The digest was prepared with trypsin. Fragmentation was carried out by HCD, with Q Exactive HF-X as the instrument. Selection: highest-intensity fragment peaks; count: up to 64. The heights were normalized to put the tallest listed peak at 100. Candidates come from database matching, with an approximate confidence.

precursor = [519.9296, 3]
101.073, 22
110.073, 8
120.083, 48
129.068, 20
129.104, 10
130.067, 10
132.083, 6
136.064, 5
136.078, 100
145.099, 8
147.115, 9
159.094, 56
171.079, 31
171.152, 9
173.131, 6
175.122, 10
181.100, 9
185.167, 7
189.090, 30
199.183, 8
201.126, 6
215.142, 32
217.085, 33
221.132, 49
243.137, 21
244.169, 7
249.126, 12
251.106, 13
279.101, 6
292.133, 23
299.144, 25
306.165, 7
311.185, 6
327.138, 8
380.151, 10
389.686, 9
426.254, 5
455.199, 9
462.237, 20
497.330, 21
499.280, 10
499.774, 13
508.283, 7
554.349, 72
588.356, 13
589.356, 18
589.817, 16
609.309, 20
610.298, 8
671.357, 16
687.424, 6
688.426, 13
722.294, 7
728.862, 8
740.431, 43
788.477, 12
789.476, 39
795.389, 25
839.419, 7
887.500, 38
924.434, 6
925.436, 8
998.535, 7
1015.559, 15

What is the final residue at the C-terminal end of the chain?
K, lysine.

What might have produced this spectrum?
TDYYQFWGPRPK
Confidence: 0.99

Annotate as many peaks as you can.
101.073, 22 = immonium Q
110.073, 8 = ?
120.083, 48 = immonium F
129.068, 20 = ?
129.104, 10 = y1-H2O
130.067, 10 = ?
132.083, 6 = ?
136.064, 5 = ?
136.078, 100 = immonium Y
145.099, 8 = ?
147.115, 9 = y1
159.094, 56 = immonium W
171.079, 31 = ?
171.152, 9 = ?
173.131, 6 = ?
175.122, 10 = ?
181.100, 9 = ?
185.167, 7 = ?
189.090, 30 = a2
199.183, 8 = ?
201.126, 6 = ?
215.142, 32 = ?
217.085, 33 = b2
221.132, 49 = ?
243.137, 21 = ?
244.169, 7 = y2
249.126, 12 = ?
251.106, 13 = internal-DY-CO
279.101, 6 = internal-DY
292.133, 23 = internal-YQ
299.144, 25 = internal-YY-CO
306.165, 7 = ?
311.185, 6 = internal-GPR
327.138, 8 = internal-YY
380.151, 10 = b3
389.686, 9 = ?
426.254, 5 = ?
455.199, 9 = internal-YYQ
462.237, 20 = ?
497.330, 21 = y4
499.280, 10 = ?
499.774, 13 = y8-NH3^2
508.283, 7 = y8^2
554.349, 72 = y5
588.356, 13 = ?
589.356, 18 = ?
589.817, 16 = y9^2
609.309, 20 = ?
610.298, 8 = ?
671.357, 16 = y10^2
687.424, 6 = ?
688.426, 13 = ?
722.294, 7 = ?
728.862, 8 = y11^2
740.431, 43 = y6
788.477, 12 = ?
789.476, 39 = ?
795.389, 25 = ?
839.419, 7 = ?
887.500, 38 = y7
924.434, 6 = ?
925.436, 8 = ?
998.535, 7 = y8-NH3
1015.559, 15 = y8
Another precursor seems to contribute: IEWFGSNGK (2+), giving b2 243.137, y5 462.237, y6 609.309, y7 795.389, y8 924.434